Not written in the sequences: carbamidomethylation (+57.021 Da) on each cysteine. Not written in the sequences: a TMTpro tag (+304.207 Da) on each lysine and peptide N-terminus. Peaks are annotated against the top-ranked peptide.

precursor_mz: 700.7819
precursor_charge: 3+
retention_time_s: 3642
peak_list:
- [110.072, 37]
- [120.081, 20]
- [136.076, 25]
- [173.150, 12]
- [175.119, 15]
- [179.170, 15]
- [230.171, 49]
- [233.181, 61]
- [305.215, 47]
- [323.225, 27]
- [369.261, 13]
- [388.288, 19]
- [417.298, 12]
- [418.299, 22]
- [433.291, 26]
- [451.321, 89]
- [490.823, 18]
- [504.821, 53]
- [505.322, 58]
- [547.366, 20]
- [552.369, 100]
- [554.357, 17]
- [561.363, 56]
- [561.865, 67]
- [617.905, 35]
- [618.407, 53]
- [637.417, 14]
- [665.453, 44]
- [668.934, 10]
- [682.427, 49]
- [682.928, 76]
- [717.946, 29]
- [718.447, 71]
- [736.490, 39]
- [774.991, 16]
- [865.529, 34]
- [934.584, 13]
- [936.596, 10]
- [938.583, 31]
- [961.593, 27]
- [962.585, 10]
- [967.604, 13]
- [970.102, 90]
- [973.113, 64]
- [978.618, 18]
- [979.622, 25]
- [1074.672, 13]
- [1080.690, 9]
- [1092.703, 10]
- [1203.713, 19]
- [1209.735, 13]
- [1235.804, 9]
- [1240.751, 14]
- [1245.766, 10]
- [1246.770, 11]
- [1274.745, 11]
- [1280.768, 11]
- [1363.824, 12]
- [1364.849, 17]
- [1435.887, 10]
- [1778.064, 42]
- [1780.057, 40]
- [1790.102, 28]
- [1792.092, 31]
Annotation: whole tag (305.215), y1 (451.321), b3^2 (505.322), y2 (552.369), b4^2 (561.865), b5^2 (618.407), y3 (665.453), b7^2 (718.447), b8^2 (774.991), y5 (865.529), y6-NH3 (961.593), y6 (978.618), y7-NH3 (1074.672), b5 (1235.804), b7 (1435.887)
Peptide call: R(cit)KDILAELTK (20%); or R(cit)KDILEALTK (10%)
The peaks leave doubt about the order of one residue pair.
Precursor neutral mass: 2099.324 Da

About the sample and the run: Species of origin: Homo sapiens. The digestion used trypsin. The peptide ions were fragmented by HCD; the mass spectrometer was Q Exactive HF.